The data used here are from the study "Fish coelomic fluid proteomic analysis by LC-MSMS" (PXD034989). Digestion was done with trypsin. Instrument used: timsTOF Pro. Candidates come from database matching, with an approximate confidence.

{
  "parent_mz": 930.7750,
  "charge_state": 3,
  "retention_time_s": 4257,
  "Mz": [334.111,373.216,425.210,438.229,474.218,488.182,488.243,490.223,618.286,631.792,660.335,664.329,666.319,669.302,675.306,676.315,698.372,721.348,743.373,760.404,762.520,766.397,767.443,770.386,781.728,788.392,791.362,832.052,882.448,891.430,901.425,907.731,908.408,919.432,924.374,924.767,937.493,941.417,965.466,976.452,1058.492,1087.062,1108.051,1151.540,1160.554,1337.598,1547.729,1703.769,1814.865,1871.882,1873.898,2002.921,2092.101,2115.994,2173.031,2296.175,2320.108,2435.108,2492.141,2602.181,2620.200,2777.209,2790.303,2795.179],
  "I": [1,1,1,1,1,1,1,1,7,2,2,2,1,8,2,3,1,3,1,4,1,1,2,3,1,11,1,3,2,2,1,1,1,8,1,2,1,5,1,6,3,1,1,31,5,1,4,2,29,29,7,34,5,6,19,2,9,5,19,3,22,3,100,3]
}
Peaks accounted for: 2790.303: precursor+, 2002.921: y20+, 1151.540: y11+, 1871.882: y19+, 1814.865: y18+, 2620.200: y26+, 2492.141: y25+, 2173.031: y22+, 788.392: b8+, 2320.108: y23+, 919.432: b9+, 669.302: y13++, 618.286: b6+, 976.452: b10+, 2115.994: y21+, 2435.108: y24+, 1160.554: y23++, 1547.729: y15+, 2602.181: y26-H2O+, 770.386: b8-H2O+, 1058.492: y21++, 924.767: precursor-H2O+++, 631.792: y12-H2O++, 675.306: b7+, 882.448: y8+, 891.430: a9+, 488.243: y4+, 901.425: b9-H2O+, 1337.598: y13+, 373.216: y3+
Possible identities:
#1 GLQGDFGIMGPP(ox)GPIGEPGDSGHLDTPR | 0.90
#2 GLQGDFGIMGP(ox)PGPIGEPGDSGHLDTPR | 0.05
Mods: oxidation on P12
Bonds covered: 15 of 27
Protein match: Complement C1q subcomponent subunit C (c1qc, A0A5Q2UA66)
Position in protein: 84-111
Residues whose order the peaks leave open: G1-L2, P11-G13, P14-I15, G16-E17, P18-D20, S21-L24, T26-R28